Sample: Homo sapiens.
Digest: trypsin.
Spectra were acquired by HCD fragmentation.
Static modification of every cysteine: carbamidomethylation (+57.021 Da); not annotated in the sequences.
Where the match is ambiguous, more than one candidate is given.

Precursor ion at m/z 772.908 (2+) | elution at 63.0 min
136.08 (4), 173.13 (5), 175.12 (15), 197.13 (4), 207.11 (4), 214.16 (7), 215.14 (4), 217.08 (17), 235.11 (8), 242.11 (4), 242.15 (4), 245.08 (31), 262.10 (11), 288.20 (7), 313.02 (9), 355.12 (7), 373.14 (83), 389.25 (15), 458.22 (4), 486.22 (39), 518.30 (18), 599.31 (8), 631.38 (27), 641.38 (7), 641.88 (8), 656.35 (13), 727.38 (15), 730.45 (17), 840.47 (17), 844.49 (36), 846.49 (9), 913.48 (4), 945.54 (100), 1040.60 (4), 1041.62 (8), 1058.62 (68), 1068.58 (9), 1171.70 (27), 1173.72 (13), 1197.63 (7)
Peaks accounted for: {"y1": 175.12, "internal LT-18": 197.13, "internal QL-28": 214.16, "internal LT": 215.14, "a2": 217.08, "internal QL": 242.15, "b2": 245.08, "y2": 288.20, "b3-18": 355.12, "b3": 373.14, "y3": 389.25, "a4": 458.22, "b4": 486.22, "y4": 518.30, "b5": 599.31, "y5": 631.38, "y11-18^2": 641.38, "y11-17^2": 641.88, "y6": 730.45, "y7": 844.49, "y8": 945.54, "y9-18": 1040.60, "y9": 1058.62, "y10": 1171.70}
Proposed peptides:
#1 DEQLLTNVLETLR selected as M+1 (confidence 90%)
PTMs: none | Molecular formula: C66H114N18O24 | Backbone bonds with an ion: 11 of 12 | Taxon: Homo sapiens | Residues the ladder does not order: D1-E2